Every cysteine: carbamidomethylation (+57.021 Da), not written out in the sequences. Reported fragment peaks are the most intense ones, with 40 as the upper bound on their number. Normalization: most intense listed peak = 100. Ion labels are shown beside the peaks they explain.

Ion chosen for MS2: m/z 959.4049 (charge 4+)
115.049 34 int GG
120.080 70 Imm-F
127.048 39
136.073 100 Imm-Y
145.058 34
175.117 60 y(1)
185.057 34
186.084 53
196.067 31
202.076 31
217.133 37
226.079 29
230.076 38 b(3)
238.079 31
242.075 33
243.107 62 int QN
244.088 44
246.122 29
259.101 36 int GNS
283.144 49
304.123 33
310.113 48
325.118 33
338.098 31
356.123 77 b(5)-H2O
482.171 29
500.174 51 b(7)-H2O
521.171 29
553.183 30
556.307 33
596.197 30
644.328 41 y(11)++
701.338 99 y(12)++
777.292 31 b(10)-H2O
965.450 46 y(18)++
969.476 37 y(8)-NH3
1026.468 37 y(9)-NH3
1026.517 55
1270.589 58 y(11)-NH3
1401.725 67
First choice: N(+0.98)GGGSGSGGYNEGNSGGGQYFGGGQNDNPFGGNQNNQRR
Match probability: 45%
Other contenders: n/a

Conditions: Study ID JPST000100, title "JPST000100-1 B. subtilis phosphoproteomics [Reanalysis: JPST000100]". In terms of species, the sample is from Bacillus subtilis. The sample: extract: phosphopeptide enrichment. Protease used: trypsin. What were the spectra measured on? TripleTOF 5600.